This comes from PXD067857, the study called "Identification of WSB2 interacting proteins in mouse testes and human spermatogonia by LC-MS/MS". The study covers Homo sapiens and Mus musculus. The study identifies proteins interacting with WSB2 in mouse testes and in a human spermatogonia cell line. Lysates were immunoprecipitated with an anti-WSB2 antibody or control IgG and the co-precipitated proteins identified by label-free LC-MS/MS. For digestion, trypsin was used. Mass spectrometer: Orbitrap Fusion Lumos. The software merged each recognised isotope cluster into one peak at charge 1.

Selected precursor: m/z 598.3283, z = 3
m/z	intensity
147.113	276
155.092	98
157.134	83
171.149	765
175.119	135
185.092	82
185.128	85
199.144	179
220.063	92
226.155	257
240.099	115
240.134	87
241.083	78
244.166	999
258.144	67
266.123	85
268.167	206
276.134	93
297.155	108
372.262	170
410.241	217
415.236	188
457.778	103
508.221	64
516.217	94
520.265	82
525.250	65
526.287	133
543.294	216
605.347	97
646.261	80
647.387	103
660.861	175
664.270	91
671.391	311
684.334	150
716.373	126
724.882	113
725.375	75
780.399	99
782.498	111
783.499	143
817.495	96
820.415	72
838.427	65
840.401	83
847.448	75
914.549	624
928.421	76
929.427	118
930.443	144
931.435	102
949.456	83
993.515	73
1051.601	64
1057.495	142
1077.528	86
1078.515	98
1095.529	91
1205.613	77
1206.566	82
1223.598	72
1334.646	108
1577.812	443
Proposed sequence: VVQEQGTHPK(+42.01)FQKPK (high)
Monoisotopic mass: 1791.9632 Da
Precursor mass error: -0.1 ppm
Intensity explained: 58%
Bond coverage: 10 of 14
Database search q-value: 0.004
Source protein: Myosin-9 (Myh9, Q8VDD5)
Location: 546-560
Neutral mass: 1791.963 Da
Explained peaks: y1 = 147.113 | a2 = 171.149 | b2 = 199.144 | y2-H2O = 226.155 | y2 = 244.166 | int(PK(+42.01)) = 268.167 | int(FQ) = 276.134 | y3 = 372.262 | int(PK(+42.01)F) = 415.236 | y7^2+ = 457.778 | int(PK(+42.01)FQ) = 543.294 | y10^2+ = 605.347 | y5 = 647.387 | y11-NH3^2+ = 660.861 | int(PK(+42.01)FQK) = 671.391 | y12-H2O^2+ = 724.882 | y12-NH3^2+ = 725.375 | y6 = 817.495 | y14^2+ = 847.448 | y7 = 914.549 | y8 = 1051.601 | y13-NH3 = 1577.812